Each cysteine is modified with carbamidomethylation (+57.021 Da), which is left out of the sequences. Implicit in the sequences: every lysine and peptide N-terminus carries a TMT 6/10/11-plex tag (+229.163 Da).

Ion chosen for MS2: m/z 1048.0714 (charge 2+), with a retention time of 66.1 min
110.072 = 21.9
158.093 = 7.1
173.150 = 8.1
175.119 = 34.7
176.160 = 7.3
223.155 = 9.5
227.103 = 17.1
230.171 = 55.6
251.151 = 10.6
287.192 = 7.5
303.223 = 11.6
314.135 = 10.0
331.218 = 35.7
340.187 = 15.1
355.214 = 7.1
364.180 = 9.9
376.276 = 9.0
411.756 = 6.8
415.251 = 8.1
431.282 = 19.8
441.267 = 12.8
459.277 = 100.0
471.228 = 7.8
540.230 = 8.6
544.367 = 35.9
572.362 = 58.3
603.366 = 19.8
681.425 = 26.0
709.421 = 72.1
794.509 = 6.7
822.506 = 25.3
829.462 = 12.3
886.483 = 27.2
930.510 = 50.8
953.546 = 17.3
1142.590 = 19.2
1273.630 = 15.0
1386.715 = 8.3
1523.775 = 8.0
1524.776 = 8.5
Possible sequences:
* TQIHIMPDTPEIMLAR [99%]
Calculated monoisotopic mass: 2094.1169 Da
Intensity explained: 89%
Protein match: Nebulin (Neb, A0A571BF58)
Taxon: Mus musculus
Observed mass: 2094.128 Da
Order not shown by the fragments: P7-D8, P10-E11, I12-A15
Peak labels: immonium H (110.07); y1-NH3 (158.09); y1 (175.12); internal IH-CO (223.16); internal PE (227.10); tag ion (230.17); internal IH (251.15); a1 (303.22); internal PDT (314.14); b1 (331.22); internal PEI (340.19); a2 (431.28); b2-H2O (441.27); b2 (459.28); internal PEIM (471.23); internal PDTPE (540.23); a3 (544.37); b3 (572.36); y5 (603.37); a4 (681.43); b4 (709.42); a5 (794.51); b5 (822.51); y7 (829.46); y8 (930.51); b6 (953.55); y10 (1142.59); y11 (1273.63); y12 (1386.72); y13 (1523.78); y13 isotope (1524.78)

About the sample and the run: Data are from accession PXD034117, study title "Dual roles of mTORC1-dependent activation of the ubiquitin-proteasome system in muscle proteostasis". This sample is of Mus musculus origin. Sample conditions: material: skeletal muscle. Proteins were digested with trypsin. Spectra from Q Exactive HF.